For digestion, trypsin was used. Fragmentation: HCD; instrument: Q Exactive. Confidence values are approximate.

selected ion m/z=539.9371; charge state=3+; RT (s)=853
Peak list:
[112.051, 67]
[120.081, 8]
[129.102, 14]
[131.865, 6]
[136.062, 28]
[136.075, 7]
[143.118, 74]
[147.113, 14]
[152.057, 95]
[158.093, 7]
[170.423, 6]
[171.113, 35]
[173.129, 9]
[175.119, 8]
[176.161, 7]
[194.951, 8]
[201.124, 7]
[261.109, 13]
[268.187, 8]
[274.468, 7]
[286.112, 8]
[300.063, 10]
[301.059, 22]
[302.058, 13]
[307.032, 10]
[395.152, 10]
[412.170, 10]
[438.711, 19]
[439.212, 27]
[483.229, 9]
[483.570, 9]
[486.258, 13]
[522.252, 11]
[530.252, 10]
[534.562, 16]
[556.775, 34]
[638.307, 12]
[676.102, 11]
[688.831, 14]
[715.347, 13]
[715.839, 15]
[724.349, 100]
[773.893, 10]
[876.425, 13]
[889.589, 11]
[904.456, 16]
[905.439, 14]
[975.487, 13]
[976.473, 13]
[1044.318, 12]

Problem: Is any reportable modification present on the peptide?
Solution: No, nothing to report.

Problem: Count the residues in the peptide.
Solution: 14 amino acid residues.

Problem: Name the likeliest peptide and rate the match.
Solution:
1. AVATYHANTEREQK (99%)

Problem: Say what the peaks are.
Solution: y12++ = 724.349 | a2 = 143.118 | b2 = 171.113 | y9++ = 556.775 | y7 = 904.456 | y12-NH3++ = 715.839 | y1-H2O = 129.102 | y1 = 147.113 | y11++ = 688.831 | y8 = 975.487 | y12-H2O++ = 715.347 | y10++ = 638.307 | immonium Y = 136.075

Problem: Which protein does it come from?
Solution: SWI/SNF-related matrix-associated actin-dependent regulator of chromatin subfamily A member 4 (Smarca4, Q3TKT4), residues 503 to 516.

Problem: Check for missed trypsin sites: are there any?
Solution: 1 missed, following R11.